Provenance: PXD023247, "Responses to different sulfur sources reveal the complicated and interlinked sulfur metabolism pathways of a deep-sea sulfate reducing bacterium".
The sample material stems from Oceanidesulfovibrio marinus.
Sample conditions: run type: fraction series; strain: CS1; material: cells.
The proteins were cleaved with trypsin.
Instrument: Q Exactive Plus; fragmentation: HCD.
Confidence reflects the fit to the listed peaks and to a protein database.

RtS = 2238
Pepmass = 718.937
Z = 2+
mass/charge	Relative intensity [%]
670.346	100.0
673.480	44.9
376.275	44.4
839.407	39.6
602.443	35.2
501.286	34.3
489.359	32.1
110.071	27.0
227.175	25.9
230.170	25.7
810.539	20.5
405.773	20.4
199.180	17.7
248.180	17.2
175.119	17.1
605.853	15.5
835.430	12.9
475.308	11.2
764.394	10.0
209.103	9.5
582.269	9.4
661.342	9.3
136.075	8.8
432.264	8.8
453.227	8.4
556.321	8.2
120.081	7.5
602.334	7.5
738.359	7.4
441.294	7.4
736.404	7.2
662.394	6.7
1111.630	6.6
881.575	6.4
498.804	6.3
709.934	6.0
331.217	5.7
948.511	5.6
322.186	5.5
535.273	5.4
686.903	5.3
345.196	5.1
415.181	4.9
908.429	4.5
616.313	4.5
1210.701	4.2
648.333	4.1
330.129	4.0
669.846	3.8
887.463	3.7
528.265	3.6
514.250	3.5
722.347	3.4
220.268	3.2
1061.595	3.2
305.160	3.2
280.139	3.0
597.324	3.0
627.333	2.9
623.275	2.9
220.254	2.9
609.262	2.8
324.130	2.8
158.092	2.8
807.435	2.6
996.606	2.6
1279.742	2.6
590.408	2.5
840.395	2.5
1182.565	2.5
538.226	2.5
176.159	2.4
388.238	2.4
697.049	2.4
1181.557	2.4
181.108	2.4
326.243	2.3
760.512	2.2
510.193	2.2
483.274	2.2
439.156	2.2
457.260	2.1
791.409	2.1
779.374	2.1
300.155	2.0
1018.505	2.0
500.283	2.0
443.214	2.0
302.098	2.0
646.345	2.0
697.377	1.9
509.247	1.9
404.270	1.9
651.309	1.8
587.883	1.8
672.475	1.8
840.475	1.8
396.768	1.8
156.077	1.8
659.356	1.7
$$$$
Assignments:
- y1, 376.28
- y2, 489.36
- y3, 602.44
- y4, 673.48
- y5, 810.54
- y5++, 405.77
- y6, 881.58
- y6++, 441.29
- y7, 996.61
- y7++, 498.80
- y8, 1111.63
- y8++, 556.32
- y9, 1210.70
- y9++, 605.85
- y10++, 662.39
- b2, 227.18
- b3, 326.24
- b6, 627.33
- b7, 764.39
- b8, 835.43
- b9, 948.51
- b10, 1061.60
- a2, 199.18
- a8, 807.44
- prec-H2O++, 709.93
- int. AH-CO, 181.11
- int. AH, 209.10
- int. AHA, 280.14
- int. DDA, 302.10
- int. HAL, 322.19
- int. DAH, 324.13
- int. VDD, 330.13
- int. DDAH, 439.16
- int. LVDD, 443.21
- immonium H, 110.07
- intact tag, 230.17
Interpretation: LLVDDAHALLK[TMT6plex] (confidence 0.99)
Modifications: a TMT 6/10/11-plex tag on K11
Molecular formula: C63[13C]4H114N15[15N]O18
Cleavages seen: 10 of 10
Protein's organism: Oceanidesulfovibrio marinus
Measured neutral mass: 1435.859 Da
Stretches of unproven order: none